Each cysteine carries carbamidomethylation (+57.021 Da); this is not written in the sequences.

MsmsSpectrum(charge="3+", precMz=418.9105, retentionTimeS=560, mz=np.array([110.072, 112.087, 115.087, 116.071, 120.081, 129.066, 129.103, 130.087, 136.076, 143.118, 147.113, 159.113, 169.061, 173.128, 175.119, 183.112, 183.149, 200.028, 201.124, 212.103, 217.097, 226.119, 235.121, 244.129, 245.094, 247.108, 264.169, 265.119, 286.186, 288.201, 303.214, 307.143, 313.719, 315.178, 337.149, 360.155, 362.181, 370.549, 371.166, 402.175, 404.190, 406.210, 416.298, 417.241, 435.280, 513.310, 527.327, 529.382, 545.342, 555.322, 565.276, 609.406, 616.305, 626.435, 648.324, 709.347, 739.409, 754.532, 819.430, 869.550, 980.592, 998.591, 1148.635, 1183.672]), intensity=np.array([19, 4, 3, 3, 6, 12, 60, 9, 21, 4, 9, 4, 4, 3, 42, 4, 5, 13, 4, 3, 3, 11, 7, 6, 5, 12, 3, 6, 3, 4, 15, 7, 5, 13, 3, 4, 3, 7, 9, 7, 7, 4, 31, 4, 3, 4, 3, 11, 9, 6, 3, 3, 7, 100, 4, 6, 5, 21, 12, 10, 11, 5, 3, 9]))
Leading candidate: AGQEDKPILKR
P(correct): 99%
Runners-up: nothing close
Intensity explained: 46%
Bond coverage: 10 of 10
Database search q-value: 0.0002
Observed mass: 1253.710 Da
Order not shown by the fragments: none
Fragment matches: 175.119: y1 +R, 303.214: y2 +K, 416.298: y3 +L, 529.382: y4 +I, 626.435: y5 +P, 313.719: y5++, 754.532: y6 +K, 869.550: y7 +D, 435.280: y7++, 998.591: y8 +E, 1183.672: y10 +GQ, 129.066: b2 +AG, 286.186: y2-NH3, 609.406: y5-NH3, 980.592: y8-H2O, 555.322: y9-NH3++, 244.129: internal DK, 112.087: R-NH3 immonium

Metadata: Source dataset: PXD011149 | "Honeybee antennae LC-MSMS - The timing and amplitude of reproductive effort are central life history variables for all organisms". The sample analysed here came from Apis mellifera. Nurse bee antennae homogenized in liquid nitrogen, urea/thiourea/CHAPS lysis, trypsin digestion, high pH reversed-phase fractionation into 7 fractions; nano-LC-MS/MS on Q Exactive HF with EASY-nLC 1200; label-free quantification in PEAKS. Digestion of the proteins employed trypsin.